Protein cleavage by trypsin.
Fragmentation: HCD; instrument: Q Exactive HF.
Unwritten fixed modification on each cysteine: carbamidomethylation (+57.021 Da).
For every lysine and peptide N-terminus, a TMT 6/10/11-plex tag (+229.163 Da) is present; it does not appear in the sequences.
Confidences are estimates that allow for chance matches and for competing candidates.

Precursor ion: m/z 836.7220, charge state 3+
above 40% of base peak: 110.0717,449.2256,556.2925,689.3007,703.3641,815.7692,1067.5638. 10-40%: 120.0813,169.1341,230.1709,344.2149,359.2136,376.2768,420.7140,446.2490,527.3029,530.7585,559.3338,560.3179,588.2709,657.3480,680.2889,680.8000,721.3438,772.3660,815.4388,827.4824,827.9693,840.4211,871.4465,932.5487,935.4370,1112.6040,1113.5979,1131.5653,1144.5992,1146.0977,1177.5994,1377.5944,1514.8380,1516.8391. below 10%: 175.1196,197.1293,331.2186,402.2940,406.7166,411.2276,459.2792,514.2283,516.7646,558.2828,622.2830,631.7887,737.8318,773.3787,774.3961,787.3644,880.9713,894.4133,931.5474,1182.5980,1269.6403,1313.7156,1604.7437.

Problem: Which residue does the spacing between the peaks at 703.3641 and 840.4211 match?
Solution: The observed gap, 137.0570, agrees with the residue mass of histidine (H), 137.0589.

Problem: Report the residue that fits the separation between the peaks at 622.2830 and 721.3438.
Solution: Peak-to-peak difference 99.0608; matches valine (V), residue mass 99.0684.

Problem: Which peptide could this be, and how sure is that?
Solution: NPDFHGYDSDPVVDVWNM[Oxidation]R
Match probability: 99%

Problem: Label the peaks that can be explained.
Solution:
  175.1196 y1
  622.2830 y4
  721.3438 y5
  935.4370 y7
  1131.5653 y9
  344.2149 b1
  556.2925 b3
  703.3641 b4
  840.4211 b5
  420.7140 b5²⁺
  449.2256 b6²⁺
  530.7585 b7²⁺
  588.2709 b8²⁺
  631.7887 b9²⁺
  1377.5944 b10
  689.3007 b10²⁺
  737.8318 b11²⁺
  787.3644 b12²⁺
  894.4133 b14²⁺
  558.2828 y4-CH4SO
  657.3480 y5-CH4SO
  871.4465 y7-CH4SO
  1067.5638 y9-CH4SO
  1182.5980 y10-CH4SO
  1604.7437 y14-CH4SO
  680.2889 b10-H2O²⁺
  169.1341 internal-PV-CO
  197.1293 internal-PV
  411.2276 internal-DPVV
  110.0717 Imm-H
  120.0813 Imm-F
  230.1709 intact tag

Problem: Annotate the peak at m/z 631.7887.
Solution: For m/z 631.7887, the assignment is b9²⁺: the first 9 residues (NPDFHGYDS), charge 2+.

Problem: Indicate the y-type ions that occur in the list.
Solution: y1, y4, y5, y7 and y9.

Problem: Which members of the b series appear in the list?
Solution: b1, b3, b4, b5, b6, b7, b8, b9, b10, b11, b12 and b14.